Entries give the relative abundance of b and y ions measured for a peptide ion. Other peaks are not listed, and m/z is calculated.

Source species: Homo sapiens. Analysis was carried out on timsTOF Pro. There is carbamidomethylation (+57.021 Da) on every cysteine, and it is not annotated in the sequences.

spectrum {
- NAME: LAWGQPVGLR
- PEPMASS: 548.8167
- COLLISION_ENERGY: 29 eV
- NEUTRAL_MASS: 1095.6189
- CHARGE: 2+
345.2245	20 <y3>
371.2078	23 <b3>
428.2292	17 <b4>
444.2929	37 <y4>
541.3456	47 <y5>
556.2878	15 <b5>
669.4042	18 <y6>
726.4257	100 <y7>
912.5050	33 <y8>
983.5421	11 <y9>
}

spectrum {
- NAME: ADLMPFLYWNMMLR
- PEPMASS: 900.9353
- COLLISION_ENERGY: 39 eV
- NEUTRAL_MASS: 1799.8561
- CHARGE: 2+
288.2030	6 <y2>
300.1554	100 <b3>
419.2435	33 <y3>
431.1959	13 <b4>
528.2487	32 <b5>
550.2840	29 <y4>
664.3269	51 <y5>
675.3171	6 <b6>
788.4011	22 <b7>
850.4062	18 <y6>
951.4645	8 <b8>
1013.4695	28 <y7>
1126.5536	16 <y8>
1273.6221	12 <y9>
1370.6748	80 <y10>
1382.6272	5 <b11>
}

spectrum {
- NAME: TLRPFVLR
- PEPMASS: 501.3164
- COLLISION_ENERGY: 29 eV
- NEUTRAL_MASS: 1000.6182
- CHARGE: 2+
371.2401	46 <b3>
387.2714	14 <y3>
534.3398	45 <y4>
615.3613	69 <b5>
631.3926	100 <y5>
714.4297	28 <b6>
827.5138	33 <b7>
}

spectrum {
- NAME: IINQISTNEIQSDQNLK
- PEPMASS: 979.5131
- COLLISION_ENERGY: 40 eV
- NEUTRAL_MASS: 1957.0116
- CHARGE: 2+
341.2183	100 <b3>
469.2769	73 <b4>
502.2984	100 <y4>
582.3610	60 <b5>
617.3253	84 <y5>
669.3930	16 <b6>
704.3574	30 <y6>
770.4407	31 <b7>
832.4159	54 <y7>
884.4836	33 <b8>
945.5000	67 <y8>
1013.5262	64 <b9>
1074.5426	78 <y9>
1126.6102	63 <b10>
1188.5854	34 <y10>
1254.6688	37 <b11>
1289.6332	61 <y11>
1341.7009	15 <b12>
1376.6652	66 <y12>
1456.7278	34 <b13>
1489.7493	33 <y13>
}